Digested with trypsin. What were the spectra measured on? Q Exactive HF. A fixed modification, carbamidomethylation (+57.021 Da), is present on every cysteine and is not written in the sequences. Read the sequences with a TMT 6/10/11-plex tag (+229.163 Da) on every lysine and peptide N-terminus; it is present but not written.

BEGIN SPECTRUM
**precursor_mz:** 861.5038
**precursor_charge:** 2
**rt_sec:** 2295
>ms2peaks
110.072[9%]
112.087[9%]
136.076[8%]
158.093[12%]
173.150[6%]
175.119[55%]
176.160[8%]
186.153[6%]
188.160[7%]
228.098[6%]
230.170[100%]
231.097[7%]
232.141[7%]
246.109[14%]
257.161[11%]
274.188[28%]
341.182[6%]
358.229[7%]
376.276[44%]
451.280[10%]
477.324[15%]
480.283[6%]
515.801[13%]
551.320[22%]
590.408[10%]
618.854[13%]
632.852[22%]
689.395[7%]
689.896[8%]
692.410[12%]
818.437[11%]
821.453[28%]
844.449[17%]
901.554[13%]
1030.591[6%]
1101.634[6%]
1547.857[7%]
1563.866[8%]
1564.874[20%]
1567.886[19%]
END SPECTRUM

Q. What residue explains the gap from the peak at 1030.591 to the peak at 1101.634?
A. With a residue mass of 71.037, alanine (A) matches the gap of 71.043.

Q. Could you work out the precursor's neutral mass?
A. 1720.993 Da, where the mass equals 2 times (m/z − 1.00728).

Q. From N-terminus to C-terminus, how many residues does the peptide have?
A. 11 residues in total.

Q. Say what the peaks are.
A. 175.12 -> y1, 232.14 -> y2, 692.41 -> y6, 821.45 -> y7, 358.23 -> b1, 901.55 -> b4, 1030.59 -> b5, 515.80 -> b5^2, 1101.63 -> b6, 551.32 -> b6^2, 632.85 -> b7^2, 689.40 -> b8^2, 158.09 -> y1-NH3, 112.09 -> imm R-NH3, 136.08 -> imm Y, 230.17 -> tag ion, 689.90 -> b8^2 M+1

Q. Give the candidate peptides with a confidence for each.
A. QKADEAYLIGR
How sure: near certain